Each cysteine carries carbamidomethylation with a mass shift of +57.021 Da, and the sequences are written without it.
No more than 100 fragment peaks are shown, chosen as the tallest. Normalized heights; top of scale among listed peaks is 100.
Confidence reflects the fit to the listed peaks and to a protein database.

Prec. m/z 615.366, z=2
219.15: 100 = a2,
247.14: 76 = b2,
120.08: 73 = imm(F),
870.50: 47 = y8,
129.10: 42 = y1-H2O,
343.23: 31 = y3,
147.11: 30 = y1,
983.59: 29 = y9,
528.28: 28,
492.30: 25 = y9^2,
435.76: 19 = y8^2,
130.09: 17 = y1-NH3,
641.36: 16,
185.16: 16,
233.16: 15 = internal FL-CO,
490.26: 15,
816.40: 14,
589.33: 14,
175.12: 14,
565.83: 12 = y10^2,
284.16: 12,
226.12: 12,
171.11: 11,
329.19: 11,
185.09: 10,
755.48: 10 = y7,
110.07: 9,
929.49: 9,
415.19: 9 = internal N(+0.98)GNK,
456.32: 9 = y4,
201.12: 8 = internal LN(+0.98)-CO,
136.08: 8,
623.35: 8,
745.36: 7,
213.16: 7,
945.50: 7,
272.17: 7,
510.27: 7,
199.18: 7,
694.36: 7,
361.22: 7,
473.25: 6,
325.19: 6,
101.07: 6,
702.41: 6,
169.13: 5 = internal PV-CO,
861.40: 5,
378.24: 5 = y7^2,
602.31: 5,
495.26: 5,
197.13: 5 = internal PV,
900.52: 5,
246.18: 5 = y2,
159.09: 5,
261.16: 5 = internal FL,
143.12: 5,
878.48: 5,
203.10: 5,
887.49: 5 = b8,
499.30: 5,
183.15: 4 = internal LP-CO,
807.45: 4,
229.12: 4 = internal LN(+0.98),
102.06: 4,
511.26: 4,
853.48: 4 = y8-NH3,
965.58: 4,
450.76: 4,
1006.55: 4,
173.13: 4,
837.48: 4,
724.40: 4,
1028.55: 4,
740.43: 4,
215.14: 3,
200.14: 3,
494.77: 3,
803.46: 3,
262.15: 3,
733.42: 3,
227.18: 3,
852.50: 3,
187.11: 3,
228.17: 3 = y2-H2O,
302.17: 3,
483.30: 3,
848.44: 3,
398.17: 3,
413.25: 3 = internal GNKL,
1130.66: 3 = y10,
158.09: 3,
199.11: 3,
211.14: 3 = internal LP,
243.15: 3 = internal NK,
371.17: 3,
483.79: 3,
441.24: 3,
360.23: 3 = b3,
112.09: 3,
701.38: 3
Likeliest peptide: VFLN(+0.98)GNKLPVK (99%)
Modifications: deamidation on N4
Molecular formula: C58H96N14O15
Calculated mass: 1228.7180 Da
Share of listed intensity explained: 58%
Protein: DNA topoisomerase 2-alpha (TOP2A, P11388)
Protein positions: 255-265
Organism: Homo sapiens

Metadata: This one is from Homo sapiens. Experimental condition: strain: primary erythroid progenitor (CFU-E) cells; material: whole cell lysate; clinical group: healthy donor; treatment: unstimulated, growth factor deprived; method: label-free LC-MS/MS, Q Exactive. Peptides were generated by digestion with trypsin. Fragmented by HCD.